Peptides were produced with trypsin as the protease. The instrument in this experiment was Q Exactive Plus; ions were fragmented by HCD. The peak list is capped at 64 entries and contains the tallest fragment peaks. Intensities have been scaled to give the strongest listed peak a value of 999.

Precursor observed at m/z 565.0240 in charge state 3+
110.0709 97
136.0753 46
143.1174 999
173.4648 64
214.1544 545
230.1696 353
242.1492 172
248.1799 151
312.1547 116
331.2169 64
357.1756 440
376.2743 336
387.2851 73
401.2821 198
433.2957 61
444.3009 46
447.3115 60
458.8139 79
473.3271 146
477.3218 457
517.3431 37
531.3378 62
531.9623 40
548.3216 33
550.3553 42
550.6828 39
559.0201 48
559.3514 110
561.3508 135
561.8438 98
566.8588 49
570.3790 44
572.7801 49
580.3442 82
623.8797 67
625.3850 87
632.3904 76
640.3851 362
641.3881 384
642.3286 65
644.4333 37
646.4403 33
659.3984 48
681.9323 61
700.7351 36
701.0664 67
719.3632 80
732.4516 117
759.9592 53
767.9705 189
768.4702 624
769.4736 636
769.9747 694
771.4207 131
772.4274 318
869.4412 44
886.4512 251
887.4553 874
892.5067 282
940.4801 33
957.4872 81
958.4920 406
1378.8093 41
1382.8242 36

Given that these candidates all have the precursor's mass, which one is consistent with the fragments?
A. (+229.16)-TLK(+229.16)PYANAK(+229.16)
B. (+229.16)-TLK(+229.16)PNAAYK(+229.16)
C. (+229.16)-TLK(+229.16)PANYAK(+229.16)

Option A: (+229.16)-TLK(+229.16)PYANAK(+229.16). Series b and y, matched ions: 14 for A, 8 for B and 10 for C.

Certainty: confident, 99%
Explained peaks: 230.1696 -> cleaved tag | 376.2743 -> y1 | 892.5067 -> y6 | 401.2821 -> b3(2+) | 561.3508 -> y3 | 559.3514 -> p-NH3(3+) | 625.3850 -> y7(2+) | 632.3904 -> y4 | 623.8797 -> b7(2+) | 331.2169 -> b1 | 531.3378 -> b5(2+) | 681.9323 -> y8(2+) | 447.3115 -> y2 | 566.8588 -> b6(2+) | 559.0201 -> p-H2O(3+) | 659.3984 -> b8(2+) | 444.3009 -> b2 | 136.0753 -> imm Y